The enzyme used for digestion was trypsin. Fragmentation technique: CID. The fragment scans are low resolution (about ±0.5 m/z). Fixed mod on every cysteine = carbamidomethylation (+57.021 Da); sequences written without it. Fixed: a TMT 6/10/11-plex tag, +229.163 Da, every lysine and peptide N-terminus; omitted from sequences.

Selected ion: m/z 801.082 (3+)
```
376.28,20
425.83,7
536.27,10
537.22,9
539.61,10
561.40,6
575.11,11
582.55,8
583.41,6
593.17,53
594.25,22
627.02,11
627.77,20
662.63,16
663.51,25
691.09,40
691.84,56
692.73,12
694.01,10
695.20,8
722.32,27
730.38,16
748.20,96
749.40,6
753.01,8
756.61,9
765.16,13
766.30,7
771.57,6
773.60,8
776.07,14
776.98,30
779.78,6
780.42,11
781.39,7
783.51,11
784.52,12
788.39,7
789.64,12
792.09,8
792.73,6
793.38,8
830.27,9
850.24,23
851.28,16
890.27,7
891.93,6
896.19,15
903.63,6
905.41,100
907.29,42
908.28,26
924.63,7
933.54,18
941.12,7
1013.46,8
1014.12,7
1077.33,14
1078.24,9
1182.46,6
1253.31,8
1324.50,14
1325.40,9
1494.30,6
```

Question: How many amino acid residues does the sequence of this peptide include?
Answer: Length: 19 residues.

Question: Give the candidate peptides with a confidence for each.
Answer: TYSIGVCTAAAGLGQEGCK (confidence 99%)

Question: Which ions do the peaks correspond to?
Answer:
905.41 b16(2+)
748.20 b13(2+)
691.84 b12(2+)
593.17 y3
907.29 y6
722.32 y4
908.28 y6 iso1
850.24 y5 or b6
594.25 y3 iso1
376.28 y1 or b5(2+)
627.77 b10(2+)
933.54 b17(2+)
662.63 b11(2+)
1077.33 y8
1324.50 b11
776.07 y13(2+) or b14(2+)
575.11 y9(2+) or y3-H2O
536.27 y2
1325.40 b11 iso1
1078.24 y8 iso1
1253.31 b10
1013.46 b18(2+)
582.55 b9-H2O(2+)
890.27 y6-NH3
1182.46 b9

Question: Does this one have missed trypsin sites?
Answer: None.